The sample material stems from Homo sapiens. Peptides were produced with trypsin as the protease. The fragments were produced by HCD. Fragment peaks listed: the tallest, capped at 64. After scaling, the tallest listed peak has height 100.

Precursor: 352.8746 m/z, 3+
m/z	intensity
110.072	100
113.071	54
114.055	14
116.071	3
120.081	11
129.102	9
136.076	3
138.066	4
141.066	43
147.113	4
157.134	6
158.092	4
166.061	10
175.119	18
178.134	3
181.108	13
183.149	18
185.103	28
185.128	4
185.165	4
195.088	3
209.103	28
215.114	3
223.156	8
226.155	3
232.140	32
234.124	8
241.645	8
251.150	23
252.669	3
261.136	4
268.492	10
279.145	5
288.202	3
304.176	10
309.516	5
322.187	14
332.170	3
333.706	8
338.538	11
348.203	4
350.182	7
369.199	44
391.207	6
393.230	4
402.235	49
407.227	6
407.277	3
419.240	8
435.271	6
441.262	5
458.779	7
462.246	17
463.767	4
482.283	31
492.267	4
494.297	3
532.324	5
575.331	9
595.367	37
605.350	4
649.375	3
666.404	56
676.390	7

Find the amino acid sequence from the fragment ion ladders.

A precursor at m/z 352.8746 with charge 3+ means a neutral mass of 1055.602 Da.

From a start of water plus a proton (19.018), the y ions read from the C-terminal end:
y1 175.119: +156.101 = R
y2 232.140: +57.021 = G
y3 369.199: +137.059 = H
y4 482.283: +113.084 = L/I
y5 595.367: +113.084 = L/I
y6 666.404: +71.037 = A
Final y -> MH+: 390.21 = residues left unassigned

Here is the b series, read from the N-terminus and starting from a proton (1.007):
b1 141.066: +140.059 = P with the terminal +43.01
b3 391.207: +250.141 = possibly H + L/I (order not shown)
b4 462.246: +71.039 = A
b5 575.331: +113.085 = L/I

These steps get as far as [+43.0058]-P[250.141 Da]ALLHGR, leaving the gaps open. Any L could be I.

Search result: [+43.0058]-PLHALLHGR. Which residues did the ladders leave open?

LH accounts for the 250.141 gap (calc. 250.143).
Calculated mass 1055.599 Da; observed 1055.602 Da.

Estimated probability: 99%
Fragment matches:
m/z 110.072: immonium H
m/z 113.071: a1
m/z 141.066: b1
m/z 157.134: internal-AL-CO
m/z 158.092: y1-NH3
m/z 175.119: y1
m/z 181.108: internal-HA-CO
m/z 185.103: y3++
m/z 185.128: internal-AL
m/z 195.088: internal-HG
m/z 209.103: internal-HA
m/z 215.114: y2-NH3
m/z 223.156: internal-LH-CO
m/z 226.155: a2
m/z 232.140: y2
m/z 241.645: y4++
m/z 251.150: internal-LH
m/z 268.492: y7+++
m/z 322.187: internal-LHA
m/z 333.706: y6++
m/z 369.199: y3
m/z 391.207: b3
m/z 402.235: y7++
m/z 435.271: internal-LHAL
m/z 458.779: y8++
m/z 462.246: b4
m/z 482.283: y4
m/z 575.331: b5
m/z 595.367: y5
m/z 649.375: y6-NH3
m/z 666.404: y6